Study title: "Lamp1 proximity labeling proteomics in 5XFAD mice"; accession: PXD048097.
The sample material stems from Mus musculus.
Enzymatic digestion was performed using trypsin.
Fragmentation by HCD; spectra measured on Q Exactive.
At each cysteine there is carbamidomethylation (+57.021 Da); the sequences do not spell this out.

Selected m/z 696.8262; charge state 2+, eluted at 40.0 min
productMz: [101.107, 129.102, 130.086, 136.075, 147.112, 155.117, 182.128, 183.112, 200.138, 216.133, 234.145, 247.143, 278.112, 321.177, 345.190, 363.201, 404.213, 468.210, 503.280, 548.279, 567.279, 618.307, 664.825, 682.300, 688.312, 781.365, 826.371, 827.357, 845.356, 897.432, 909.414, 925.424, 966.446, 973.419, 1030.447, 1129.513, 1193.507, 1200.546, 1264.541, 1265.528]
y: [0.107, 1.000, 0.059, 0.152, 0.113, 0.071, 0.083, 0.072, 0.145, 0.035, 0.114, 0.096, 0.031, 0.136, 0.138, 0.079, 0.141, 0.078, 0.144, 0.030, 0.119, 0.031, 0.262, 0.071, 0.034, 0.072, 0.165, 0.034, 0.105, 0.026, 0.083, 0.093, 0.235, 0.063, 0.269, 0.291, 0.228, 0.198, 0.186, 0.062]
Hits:
#1 KAYGGAYDVM(ox)SSK [confident, 99%]
Elemental formula: C60H93N15O21S
Calculated mass: 1391.6391 Da
Mass error: -0.9 ppm
Matched intensity: 94%
Cleavages seen: 11 of 12
Taxon: Mus musculus
Explained peaks: 101.107 = a1; 129.102 = y1-H2O; 130.086 = y1-NH3; 136.075 = imm(Y); 147.112 = y1; 182.128 = b2-H2O; 183.112 = b2-NH3; 200.138 = b2; 216.133 = y2-H2O; 234.145 = y2; 278.112 = internal YGG; 321.177 = y3; 345.190 = b3-H2O; 363.201 = b3; 404.213 = y4-CH4SO; 468.210 = y4; 503.280 = y5-CH4SO; 548.279 = b6; 567.279 = y5; 618.307 = y6-CH4SO; 664.825 = p-CH4SO²⁺; 682.300 = y6; 688.312 = p-NH3²⁺; 781.365 = y7-CH4SO; 826.371 = b8; 827.357 = y7-H2O; 845.356 = y7; 925.424 = b9; 966.446 = y10-CH4SO; 973.419 = y9; 1030.447 = y10; 1129.513 = y11-CH4SO; 1193.507 = y11; 1200.546 = y12-CH4SO; 1264.541 = y12